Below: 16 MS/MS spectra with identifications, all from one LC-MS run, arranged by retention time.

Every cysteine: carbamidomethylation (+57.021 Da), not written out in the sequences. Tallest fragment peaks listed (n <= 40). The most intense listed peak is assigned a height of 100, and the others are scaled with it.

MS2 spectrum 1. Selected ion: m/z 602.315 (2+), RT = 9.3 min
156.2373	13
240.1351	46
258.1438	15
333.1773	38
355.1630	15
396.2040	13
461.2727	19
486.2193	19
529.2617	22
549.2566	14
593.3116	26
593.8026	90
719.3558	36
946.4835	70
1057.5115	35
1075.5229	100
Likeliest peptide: KENIEEKGEK (confidence 99%)
Annotated peaks: y3 at 333.1773; y4 at 461.2727; y6 at 719.3558; y8 at 946.4835; y9 at 1075.5229; b2 at 258.1438; b9 at 1057.5115; b9++ at 529.2617; b2-H2O at 240.1351; b3-NH3 at 355.1630; precursor-H2O++ at 593.3116; precursor-NH3++ at 593.8026; int ENIE at 486.2193

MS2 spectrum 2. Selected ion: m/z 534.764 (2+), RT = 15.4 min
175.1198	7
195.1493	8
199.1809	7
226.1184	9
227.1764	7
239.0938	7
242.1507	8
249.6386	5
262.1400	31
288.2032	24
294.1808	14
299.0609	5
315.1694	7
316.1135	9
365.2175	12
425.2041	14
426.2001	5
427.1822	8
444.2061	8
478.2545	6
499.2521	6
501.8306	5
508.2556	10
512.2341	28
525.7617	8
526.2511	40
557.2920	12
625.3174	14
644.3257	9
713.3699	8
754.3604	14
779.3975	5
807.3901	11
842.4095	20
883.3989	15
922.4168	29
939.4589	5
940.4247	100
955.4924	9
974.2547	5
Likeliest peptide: KGEEISYDK (confidence 99%)
Annotated peaks: y2 at 262.1400; y3 at 425.2041; y4 at 512.2341; y5 at 625.3174; y6 at 754.3604; y7 at 883.3989; y8 at 940.4247; b3 at 315.1694; b4 at 444.2061; b5 at 557.2920; b6 at 644.3257; b7 at 807.3901; b8 at 922.4168; b4-H2O at 426.2001; b4-NH3 at 427.1822; a7 at 779.3975; precursor-H2O++ at 525.7617; precursor-NH3++ at 526.2511; int GEE at 316.1135

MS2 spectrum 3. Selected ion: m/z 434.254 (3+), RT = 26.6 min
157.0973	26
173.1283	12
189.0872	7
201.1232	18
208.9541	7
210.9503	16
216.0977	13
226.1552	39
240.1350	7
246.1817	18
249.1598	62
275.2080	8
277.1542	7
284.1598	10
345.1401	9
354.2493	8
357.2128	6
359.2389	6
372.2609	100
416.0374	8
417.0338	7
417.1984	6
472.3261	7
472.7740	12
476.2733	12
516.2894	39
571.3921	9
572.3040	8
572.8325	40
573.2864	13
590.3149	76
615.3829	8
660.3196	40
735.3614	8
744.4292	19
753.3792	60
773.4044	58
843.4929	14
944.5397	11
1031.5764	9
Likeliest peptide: GVISTVEKDPKK (confidence 99%)
Annotated peaks: y2 at 275.2080; y3 at 372.2609; y5 at 615.3829; y6 at 744.4292; y7 at 843.4929; y8 at 944.5397; y8++ at 472.7740; y9 at 1031.5764; y9++ at 516.2894; y10++ at 572.8325; b2 at 157.0973; b4 at 357.2128; y3-H2O at 354.2493; int STVE at 417.1984

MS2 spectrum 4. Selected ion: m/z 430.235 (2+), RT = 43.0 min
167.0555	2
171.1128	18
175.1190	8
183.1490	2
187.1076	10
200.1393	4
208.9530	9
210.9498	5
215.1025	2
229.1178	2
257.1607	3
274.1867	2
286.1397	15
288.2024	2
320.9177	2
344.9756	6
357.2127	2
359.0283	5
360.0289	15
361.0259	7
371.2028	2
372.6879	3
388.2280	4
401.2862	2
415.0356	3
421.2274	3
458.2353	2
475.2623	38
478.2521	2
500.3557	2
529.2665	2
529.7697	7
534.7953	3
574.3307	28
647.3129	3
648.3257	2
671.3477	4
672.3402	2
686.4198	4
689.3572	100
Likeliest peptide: GIDVSNVR (confidence 99%)
Annotated peaks: y1 at 175.1190; y2 at 274.1867; y3 at 388.2280; y4 at 475.2623; y5 at 574.3307; y6 at 689.3572; b2 at 171.1128; b3 at 286.1397; y2-NH3 at 257.1607; y3-NH3 at 371.2028; y4-NH3 at 458.2353; y6-H2O at 671.3477; precursor-H2O++ at 421.2274; int VS at 187.1076; int DV at 215.1025; int ID at 229.1178

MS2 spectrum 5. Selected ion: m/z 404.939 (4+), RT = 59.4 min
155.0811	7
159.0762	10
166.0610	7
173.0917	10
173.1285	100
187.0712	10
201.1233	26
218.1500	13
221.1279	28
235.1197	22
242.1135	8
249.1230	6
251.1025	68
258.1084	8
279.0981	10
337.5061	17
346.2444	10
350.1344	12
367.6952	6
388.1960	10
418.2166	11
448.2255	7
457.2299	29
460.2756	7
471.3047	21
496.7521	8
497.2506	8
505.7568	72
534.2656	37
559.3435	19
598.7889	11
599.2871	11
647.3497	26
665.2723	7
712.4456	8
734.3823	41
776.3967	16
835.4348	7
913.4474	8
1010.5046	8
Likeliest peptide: AADYADPHEWDKAK (confidence 99%)
Annotated peaks: y2 at 218.1500; y3 at 346.2444; y5 at 647.3497; y6 at 776.3967; y7 at 913.4474; y7++ at 457.2299; y8 at 1010.5046; y8++ at 505.7568; y8+++ at 337.5061; y10++ at 598.7889; b3 at 258.1084; y2-NH3 at 201.1233; y7-H2O++ at 448.2255; y8-H2O++ at 496.7521; int ADY at 350.1344; int PHEWD at 665.2723; y8-H2O++ iso1 at 497.2506; y10++ iso1 at 599.2871

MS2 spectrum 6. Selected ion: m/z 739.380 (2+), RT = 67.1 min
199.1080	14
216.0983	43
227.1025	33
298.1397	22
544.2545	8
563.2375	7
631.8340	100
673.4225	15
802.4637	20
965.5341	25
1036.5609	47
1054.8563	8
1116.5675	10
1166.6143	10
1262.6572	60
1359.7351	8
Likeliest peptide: TNPEAYEVADKLK (confidence 90%)
Annotated peaks: y6 at 673.4225; y7 at 802.4637; y8 at 965.5341; y9 at 1036.5609; y11 at 1262.6572; y11++ at 631.8340; b2 at 216.0983; int PE-CO at 199.1080; int PE at 227.1025; int PEA at 298.1397

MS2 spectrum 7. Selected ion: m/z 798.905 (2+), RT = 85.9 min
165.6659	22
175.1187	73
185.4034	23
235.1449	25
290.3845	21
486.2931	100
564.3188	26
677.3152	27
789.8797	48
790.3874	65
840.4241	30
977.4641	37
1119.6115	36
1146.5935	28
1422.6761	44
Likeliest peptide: VYREEENLIFER (confidence 90%)
Annotated peaks: y1 at 175.1187; y4 at 564.3188; b5 at 677.3152; b9 at 1146.5935; b11 at 1422.6761; a2 at 235.1449; precursor-NH3++ at 790.3874

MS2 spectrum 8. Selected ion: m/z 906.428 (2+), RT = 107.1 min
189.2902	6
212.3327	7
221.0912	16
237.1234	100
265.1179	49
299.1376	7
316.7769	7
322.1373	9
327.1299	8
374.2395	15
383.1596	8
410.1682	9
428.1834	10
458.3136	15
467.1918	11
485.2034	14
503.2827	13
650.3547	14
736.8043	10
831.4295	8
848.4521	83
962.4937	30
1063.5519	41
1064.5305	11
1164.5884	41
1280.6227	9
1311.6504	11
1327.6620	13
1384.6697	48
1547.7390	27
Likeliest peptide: TYYGYTTNPTFENLK (confidence 99%)
Annotated peaks: y3 at 374.2395; y4 at 503.2827; y5 at 650.3547; y7 at 848.4521; y8 at 962.4937; y9 at 1063.5519; y10 at 1164.5884; y11 at 1327.6620; y12 at 1384.6697; y13 at 1547.7390; b2 at 265.1179; b3 at 428.1834; b4 at 485.2034; y7-NH3 at 831.4295; b3-H2O at 410.1682; b4-H2O at 467.1918; a2 at 237.1234; int YG at 221.0912; int GYT at 322.1373

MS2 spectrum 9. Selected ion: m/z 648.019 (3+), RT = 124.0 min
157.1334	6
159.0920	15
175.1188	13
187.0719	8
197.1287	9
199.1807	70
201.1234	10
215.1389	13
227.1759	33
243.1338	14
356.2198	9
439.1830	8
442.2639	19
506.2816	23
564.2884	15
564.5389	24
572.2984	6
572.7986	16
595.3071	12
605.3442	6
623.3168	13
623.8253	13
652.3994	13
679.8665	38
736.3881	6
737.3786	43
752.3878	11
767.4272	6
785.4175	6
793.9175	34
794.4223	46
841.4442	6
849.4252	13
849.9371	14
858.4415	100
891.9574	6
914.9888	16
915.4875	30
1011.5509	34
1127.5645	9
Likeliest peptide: IIEIDITPNRGDMLSVR (confidence 99%)
Annotated peaks: y1 at 175.1188; y5 at 605.3442; y10++ at 572.7986; y11++ at 623.3168; y12++ at 679.8665; y13++ at 737.3786; y14++ at 793.9175; y15++ at 858.4415; y16++ at 914.9888; b2 at 227.1759; b3 at 356.2198; y8-H2O at 915.4875; y10-NH3 at 1127.5645; y10-NH3++ at 564.2884; y15-NH3++ at 849.9371; a2 at 199.1807; int IT-H2O at 197.1287; int LS at 201.1234; int IT at 215.1389; int IE at 243.1338; y14++ iso1 at 794.4223

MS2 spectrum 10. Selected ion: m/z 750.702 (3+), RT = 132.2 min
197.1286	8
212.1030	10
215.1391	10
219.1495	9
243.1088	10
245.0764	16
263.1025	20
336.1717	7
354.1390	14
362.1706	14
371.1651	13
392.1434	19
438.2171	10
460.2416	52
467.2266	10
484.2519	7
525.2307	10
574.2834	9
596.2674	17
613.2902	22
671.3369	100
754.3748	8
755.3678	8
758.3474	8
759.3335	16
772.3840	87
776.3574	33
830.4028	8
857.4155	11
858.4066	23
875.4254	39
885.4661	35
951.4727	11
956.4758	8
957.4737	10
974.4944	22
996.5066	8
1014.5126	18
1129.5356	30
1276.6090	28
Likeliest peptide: QNQIEYVVFDEITPNPTDK (confidence 99%)
Annotated peaks: y4 at 460.2416; y5 at 574.2834; y6 at 671.3369; y6++ at 336.1717; y7 at 772.3840; y8 at 885.4661; y9 at 1014.5126; y10 at 1129.5356; y11 at 1276.6090; b2 at 243.1088; b3 at 371.1651; b4 at 484.2519; b5 at 613.2902; b6 at 776.3574; b7 at 875.4254; b8 at 974.4944; y7-H2O at 754.3748; y9-H2O at 996.5066; b3-NH3 at 354.1390; b4-NH3 at 467.2266; b5-NH3 at 596.2674; b6-H2O at 758.3474; b6-NH3 at 759.3335; b7-H2O at 857.4155; b7-NH3 at 858.4066; b8-H2O at 956.4758; b8-NH3 at 957.4737; int IT-H2O at 197.1286; int PN at 212.1030; int IT at 215.1391; int DE at 245.0764; int FD at 263.1025; int VFD at 362.1706; int FDE at 392.1434; int PNPTD at 525.2307

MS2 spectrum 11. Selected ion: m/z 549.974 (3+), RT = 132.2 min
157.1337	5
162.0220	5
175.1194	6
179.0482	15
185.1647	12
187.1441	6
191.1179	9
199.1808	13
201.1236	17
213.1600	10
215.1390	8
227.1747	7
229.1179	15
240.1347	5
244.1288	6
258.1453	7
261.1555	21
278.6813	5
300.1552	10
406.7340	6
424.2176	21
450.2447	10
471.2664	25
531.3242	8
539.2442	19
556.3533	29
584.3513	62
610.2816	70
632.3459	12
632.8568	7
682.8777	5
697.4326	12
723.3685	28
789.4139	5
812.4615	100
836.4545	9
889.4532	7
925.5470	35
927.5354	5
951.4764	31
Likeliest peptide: SRLNLIDLIADYNK (confidence 99%)
Annotated peaks: y2 at 261.1555; y3 at 424.2176; y4 at 539.2442; y5 at 610.2816; y6 at 723.3685; y7 at 836.4545; y8 at 951.4764; b4 at 471.2664; b5 at 584.3513; b6 at 697.4326; b7 at 812.4615; b7++ at 406.7340; b8 at 925.5470; y2-NH3 at 244.1288; a5 at 556.3533; int LI-CO at 199.1808; int ID-CO at 201.1236; int LI at 227.1747; int ID at 229.1179; int IAD at 300.1552

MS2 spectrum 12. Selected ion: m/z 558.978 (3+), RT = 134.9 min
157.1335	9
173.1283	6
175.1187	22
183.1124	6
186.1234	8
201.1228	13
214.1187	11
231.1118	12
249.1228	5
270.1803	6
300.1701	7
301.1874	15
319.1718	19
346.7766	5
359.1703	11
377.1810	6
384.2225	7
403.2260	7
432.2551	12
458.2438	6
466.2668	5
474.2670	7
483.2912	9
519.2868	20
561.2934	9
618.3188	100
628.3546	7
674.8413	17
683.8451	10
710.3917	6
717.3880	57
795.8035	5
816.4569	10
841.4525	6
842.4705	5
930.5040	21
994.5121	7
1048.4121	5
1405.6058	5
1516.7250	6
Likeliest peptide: GAFTVGLVNVVGSAIDR (confidence 99%)
Annotated peaks: y1 at 175.1187; y3 at 403.2260; y4 at 474.2670; y5 at 561.2934; y6 at 618.3188; y7 at 717.3880; y8 at 816.4569; y9 at 930.5040; b4 at 377.1810; b4-H2O at 359.1703; b5-H2O at 458.2438; b9-H2O at 841.4525; int TV-CO at 173.1283; int TV-H2O at 183.1124; int VN-CO at 186.1234; int TV at 201.1228; int VN at 214.1187; int FT-H2O at 231.1118; int FT at 249.1228; int VGL at 270.1803; int GLVN at 384.2225

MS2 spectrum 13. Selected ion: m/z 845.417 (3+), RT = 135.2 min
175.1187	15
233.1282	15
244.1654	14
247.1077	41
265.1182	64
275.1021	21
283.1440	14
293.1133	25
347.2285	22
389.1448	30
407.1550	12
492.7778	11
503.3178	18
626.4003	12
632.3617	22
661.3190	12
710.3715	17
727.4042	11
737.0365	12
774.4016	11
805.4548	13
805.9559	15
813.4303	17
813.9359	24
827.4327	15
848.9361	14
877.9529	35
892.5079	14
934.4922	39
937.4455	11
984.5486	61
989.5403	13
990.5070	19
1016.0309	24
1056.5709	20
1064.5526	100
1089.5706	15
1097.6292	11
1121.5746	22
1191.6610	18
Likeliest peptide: EYNPYLEYRDGELFIEGVSLK (confidence 99%)
Annotated peaks: y3 at 347.2285; y5 at 503.3178; y6 at 632.3617; y8 at 892.5079; y11 at 1191.6610; y14++ at 813.4303; y15++ at 877.9529; y16++ at 934.4922; y17++ at 1016.0309; y18++ at 1064.5526; y19++ at 1121.5746; b2 at 293.1133; b3 at 407.1550; b2-H2O at 275.1021; b3-H2O at 389.1448; a2 at 265.1182; y14++ iso1 at 813.9359

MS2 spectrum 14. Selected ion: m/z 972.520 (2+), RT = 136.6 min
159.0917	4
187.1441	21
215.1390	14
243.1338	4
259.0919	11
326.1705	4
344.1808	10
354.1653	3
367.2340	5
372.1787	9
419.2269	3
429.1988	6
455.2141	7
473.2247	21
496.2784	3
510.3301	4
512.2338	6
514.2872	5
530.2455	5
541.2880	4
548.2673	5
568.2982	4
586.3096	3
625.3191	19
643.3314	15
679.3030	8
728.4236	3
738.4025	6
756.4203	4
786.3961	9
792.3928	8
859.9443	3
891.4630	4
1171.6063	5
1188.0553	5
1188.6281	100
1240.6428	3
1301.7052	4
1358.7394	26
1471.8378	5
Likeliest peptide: TIEEIGIPSLVLMENASK (confidence 99%)
Annotated peaks: y4 at 419.2269; y5 at 548.2673; y6 at 679.3030; y7 at 792.3928; y8 at 891.4630; y11 at 1188.6281; y12 at 1301.7052; y13 at 1358.7394; y14 at 1471.8378; b2 at 215.1390; b3 at 344.1808; b4 at 473.2247; b5 at 586.3096; b6 at 643.3314; b7 at 756.4203; y11-NH3 at 1171.6063; b3-H2O at 326.1705; b4-H2O at 455.2141; b5-H2O at 568.2982; b6-H2O at 625.3191; b7-H2O at 738.4025; a2 at 187.1441; a7 at 728.4236; int IE at 243.1338; int EE at 259.0919; int IEE-H2O at 354.1653; int IEE at 372.1787; int EEIG at 429.1988; int PSLVL at 510.3301

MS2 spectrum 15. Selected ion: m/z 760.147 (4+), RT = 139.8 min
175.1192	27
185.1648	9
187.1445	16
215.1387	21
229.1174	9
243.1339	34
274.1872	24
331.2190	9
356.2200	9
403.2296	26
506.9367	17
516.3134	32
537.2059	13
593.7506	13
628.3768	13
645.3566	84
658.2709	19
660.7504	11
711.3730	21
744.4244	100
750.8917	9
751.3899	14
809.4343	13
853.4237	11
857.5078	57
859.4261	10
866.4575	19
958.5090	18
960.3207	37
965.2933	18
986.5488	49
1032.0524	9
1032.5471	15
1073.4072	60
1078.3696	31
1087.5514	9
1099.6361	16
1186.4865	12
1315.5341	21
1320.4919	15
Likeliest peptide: GESLGGVFEVFALNVPPGLGSHIQWDRR (confidence 90%)
Annotated peaks: y1 at 175.1192; y2 at 331.2190; y12++ at 711.3730; y13+++ at 506.9367; y14++ at 809.4343; y15++ at 866.4575; y17++ at 958.5090; y18++ at 1032.0524; y13-H2O++ at 750.8917; y13-NH3++ at 751.3899; y18++ iso1 at 1032.5471

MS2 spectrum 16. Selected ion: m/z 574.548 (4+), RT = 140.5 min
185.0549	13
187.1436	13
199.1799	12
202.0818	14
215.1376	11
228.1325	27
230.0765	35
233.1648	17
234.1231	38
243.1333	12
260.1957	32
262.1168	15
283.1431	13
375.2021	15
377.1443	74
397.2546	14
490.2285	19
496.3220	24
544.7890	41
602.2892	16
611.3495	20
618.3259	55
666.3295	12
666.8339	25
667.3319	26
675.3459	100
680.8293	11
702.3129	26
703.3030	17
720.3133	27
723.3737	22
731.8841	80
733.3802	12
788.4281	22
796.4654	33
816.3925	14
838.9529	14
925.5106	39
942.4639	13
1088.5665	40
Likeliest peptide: NDFLETLLNFYEGKDVHIK (confidence 99%)
Annotated peaks: y2 at 260.1957; y3 at 397.2546; y4 at 496.3220; y5 at 611.3495; y7 at 796.4654; y8 at 925.5106; y9 at 1088.5665; y9++ at 544.7890; y10++ at 618.3259; y11++ at 675.3459; y12++ at 731.8841; y13++ at 788.4281; y14++ at 838.9529; b2 at 230.0765; b3 at 377.1443; b4 at 490.2285; b6 at 720.3133; y11-NH3++ at 666.8339; y12-NH3++ at 723.3737; b6-H2O at 702.3129; a2 at 202.0818; int TL-CO at 187.1436; int TL at 215.1376; int LN at 228.1325; int NF-CO at 234.1231; int LE at 243.1333; int NF at 262.1168; int LNF at 375.2021; y11-NH3++ iso1 at 667.3319

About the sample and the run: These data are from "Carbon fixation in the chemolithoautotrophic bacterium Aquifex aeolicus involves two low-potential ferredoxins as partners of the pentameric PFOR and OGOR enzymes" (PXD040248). The sample was prepared from Aquifex aeolicus. Shotgun proteomic profiling of the chemolithoautotrophic hyperthermophile Aquifex aeolicus grown on hydrogen, thiosulfate and CO2, to check which carbon fixation enzymes (reverse TCA cycle, putative Wood-Ljungdahl-like pathway) are produced. These two runs are duplicate total-protein extracts prepared with the S-Trap method; there is no experimental contrast. Experimental condition: strain: VF5; material: cells; medium: SME mineral medium with H2/CO2 and thiosulfate; time: late exponential phase; extract: soluble fraction. The sample was digested using trypsin. Instrument used: Q Exactive. Fragmentation used: HCD.